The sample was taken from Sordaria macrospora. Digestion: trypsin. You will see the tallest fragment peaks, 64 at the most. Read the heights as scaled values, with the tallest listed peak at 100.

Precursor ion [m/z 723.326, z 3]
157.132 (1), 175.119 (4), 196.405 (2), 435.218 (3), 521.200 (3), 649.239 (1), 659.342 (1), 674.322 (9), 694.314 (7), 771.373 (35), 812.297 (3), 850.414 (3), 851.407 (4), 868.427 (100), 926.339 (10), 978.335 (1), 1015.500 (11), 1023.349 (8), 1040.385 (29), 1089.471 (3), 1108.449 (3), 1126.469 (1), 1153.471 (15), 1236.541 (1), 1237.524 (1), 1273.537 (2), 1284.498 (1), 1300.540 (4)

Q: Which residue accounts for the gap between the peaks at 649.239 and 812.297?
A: Here the gap is 163.058, a match for tyrosine (Y) with its residue mass of 163.063.

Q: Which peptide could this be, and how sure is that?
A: M(ox)SYHNYNNLFPPGQAQDR
Match probability: 99%
Alternative assignments: nothing close

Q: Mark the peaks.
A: 175.119 is y1 | 649.239 is b5 | 674.322 is y6 | 771.373 is y7 | 812.297 is b6 | 850.414 is y8-18 | 851.407 is y8-17 | 868.427 is y8 | 926.339 is b7 | 1015.500 is y9 | 1040.385 is b8 | 1089.471 is b9-64 | 1153.471 is b9 | 1236.541 is b10-64 | 1300.540 is b10